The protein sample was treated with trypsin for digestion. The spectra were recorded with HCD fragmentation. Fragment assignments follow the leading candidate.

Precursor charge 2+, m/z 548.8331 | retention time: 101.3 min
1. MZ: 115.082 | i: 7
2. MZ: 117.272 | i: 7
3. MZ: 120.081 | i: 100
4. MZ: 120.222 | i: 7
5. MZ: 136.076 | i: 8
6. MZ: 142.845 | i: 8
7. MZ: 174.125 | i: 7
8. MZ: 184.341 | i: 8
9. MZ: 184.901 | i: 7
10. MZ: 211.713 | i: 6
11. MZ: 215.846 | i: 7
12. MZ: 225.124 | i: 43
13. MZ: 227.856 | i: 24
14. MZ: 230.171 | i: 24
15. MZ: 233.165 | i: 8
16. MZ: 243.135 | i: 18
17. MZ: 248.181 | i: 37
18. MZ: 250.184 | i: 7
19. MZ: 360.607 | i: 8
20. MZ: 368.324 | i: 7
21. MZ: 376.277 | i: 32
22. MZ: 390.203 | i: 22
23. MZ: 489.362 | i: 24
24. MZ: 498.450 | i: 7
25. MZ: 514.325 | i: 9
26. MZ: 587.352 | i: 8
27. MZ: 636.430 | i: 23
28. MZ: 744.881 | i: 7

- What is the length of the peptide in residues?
  Number of residues: 7.

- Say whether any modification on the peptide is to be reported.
  Yes. What should be reported: acetylation on the N-terminus and a TMT 6/10/11-plex tag on K7.

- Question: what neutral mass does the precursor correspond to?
  1095.652 Da, where the mass equals 2 times (m/z − 1.00728).

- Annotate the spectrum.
  376.277 y1, 489.362 y2, 636.430 y3, 243.135 b2, 390.203 b3, 225.124 b2-18, 120.081 imm F, 230.171 cleaved tag

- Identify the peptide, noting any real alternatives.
  * [Acetyl]-SLFAFLK[TMT6plex], probability 99%

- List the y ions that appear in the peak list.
  y1, y2 and y3.